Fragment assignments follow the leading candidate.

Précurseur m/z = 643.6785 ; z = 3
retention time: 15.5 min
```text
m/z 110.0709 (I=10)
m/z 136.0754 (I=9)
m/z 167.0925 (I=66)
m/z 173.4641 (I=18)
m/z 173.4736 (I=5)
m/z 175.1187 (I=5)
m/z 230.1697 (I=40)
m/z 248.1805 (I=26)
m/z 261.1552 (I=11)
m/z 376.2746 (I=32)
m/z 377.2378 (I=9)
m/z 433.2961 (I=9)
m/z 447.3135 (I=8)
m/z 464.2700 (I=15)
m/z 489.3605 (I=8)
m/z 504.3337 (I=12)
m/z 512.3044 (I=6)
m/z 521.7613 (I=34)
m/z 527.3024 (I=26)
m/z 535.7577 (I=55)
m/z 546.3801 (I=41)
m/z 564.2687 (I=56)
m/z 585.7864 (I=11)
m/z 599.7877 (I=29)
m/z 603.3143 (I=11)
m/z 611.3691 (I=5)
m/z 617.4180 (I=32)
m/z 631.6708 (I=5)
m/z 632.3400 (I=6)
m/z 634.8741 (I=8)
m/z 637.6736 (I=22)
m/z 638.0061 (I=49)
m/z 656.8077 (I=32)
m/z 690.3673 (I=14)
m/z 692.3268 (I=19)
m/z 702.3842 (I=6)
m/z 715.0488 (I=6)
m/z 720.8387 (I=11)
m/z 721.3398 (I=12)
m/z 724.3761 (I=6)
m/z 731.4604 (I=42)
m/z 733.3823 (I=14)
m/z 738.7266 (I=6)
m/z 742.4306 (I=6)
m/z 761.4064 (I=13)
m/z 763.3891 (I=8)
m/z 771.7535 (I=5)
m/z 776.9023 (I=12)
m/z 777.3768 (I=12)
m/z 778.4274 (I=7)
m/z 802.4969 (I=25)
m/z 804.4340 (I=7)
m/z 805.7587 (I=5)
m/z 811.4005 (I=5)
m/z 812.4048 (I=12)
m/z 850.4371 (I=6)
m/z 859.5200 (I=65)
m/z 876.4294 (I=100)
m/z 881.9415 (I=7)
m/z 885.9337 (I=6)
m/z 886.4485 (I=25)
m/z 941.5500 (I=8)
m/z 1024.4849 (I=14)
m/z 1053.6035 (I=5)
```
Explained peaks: 376.2746 = y1, 489.3605 = y2, 546.3801 = y3, 617.4180 = y4, 731.4604 = y5, 802.4969 = y6, 859.5200 = y7, 1053.6035 = y8, 527.3024 = y8++, 733.3823 = y12++, 776.9023 = y13++, 377.2378 = b1, 464.2700 = b2, 690.3673 = b4, 761.4064 = b5, 876.4294 = b6, 535.7577 = b7++, 564.2687 = b8++, 599.7877 = b9++, 656.8077 = b10++, 692.3268 = b11++, 720.8387 = b12++, 777.3768 = b13++, 724.3761 = y12-H2O++, 637.6736 = precursor-H2O+++, 638.0061 = precursor-NH3+++, 110.0709 = Imm-H, 230.1697 = cleaved tag, 721.3398 = b12++ isotope
Interpretation: [TMT6plex]-FSPEADH[Carbamidomethyl]GANAGLK[TMT6plex]
How sure: probable, 90%
Mods: a TMT 6/10/11-plex tag on the N-terminus, carbamidomethylation on H7 and a TMT 6/10/11-plex tag on K14
Chemical formula: C79[13C]8H135N21[15N]2O26
Theoretical neutral mass: 1928.0158 Da
Intensity explained: 67%
Bond coverage: 12 of 13
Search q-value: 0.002
Protein match: Peroxidase (CTHT_0054130, G0SBM7)
Species: Chaetomium thermophilum
Measured neutral mass: 1928.014 Da

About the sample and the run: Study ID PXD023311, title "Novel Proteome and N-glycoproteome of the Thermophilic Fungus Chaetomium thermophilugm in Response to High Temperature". Sampled organism(s): Thermochaetoides thermophila. Sample conditions: strain: CGMCC 3.17990; material: mycelium; medium: CCM medium; time: 3 days growth; temperature: 30, 50 and 55 °C mixed in one TMT set; fraction: 15. The digestion used trypsin. Data were collected with HCD fragmentation on Q Exactive Plus.